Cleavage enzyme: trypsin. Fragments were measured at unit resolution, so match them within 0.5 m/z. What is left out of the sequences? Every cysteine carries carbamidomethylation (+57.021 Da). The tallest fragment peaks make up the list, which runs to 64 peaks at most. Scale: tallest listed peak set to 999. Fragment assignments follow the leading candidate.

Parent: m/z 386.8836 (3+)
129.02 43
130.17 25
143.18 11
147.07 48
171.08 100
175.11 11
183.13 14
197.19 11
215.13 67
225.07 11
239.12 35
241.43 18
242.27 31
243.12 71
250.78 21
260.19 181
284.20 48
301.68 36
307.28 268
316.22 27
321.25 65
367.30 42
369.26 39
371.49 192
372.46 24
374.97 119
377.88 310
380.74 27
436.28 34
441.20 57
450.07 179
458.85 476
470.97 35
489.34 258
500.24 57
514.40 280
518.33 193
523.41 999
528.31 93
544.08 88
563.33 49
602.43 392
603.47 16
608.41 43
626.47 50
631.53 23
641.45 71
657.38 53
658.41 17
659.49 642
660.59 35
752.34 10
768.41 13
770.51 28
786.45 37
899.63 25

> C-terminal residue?
Lysine, K.

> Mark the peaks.
* 147.07 = y1
* 260.19 = y2
* 518.33 = y4
* 631.53 = y5
* 316.22 = y5²⁺
* 380.74 = y6²⁺
* 458.85 = y7²⁺
* 523.41 = y8²⁺
* 243.12 = b2
* 528.31 = b4
* 641.45 = b5
* 321.25 = b5²⁺
* 770.51 = b6
* 242.27 = y2-H2O
* 307.28 = y5-H2O²⁺
* 514.40 = y8-H2O²⁺
* 215.13 = a2
* 450.07 = b7²⁺ or y7-H2O²⁺

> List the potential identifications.
1. LERELEELK - firm, 99%

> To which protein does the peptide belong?
Transcription elongation factor GreA (greA, A6QHF1), residues 17 to 25.

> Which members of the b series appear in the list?
b2, b4, b5 and b6.

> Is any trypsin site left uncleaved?
Missed cleavage count: 1; located after R3.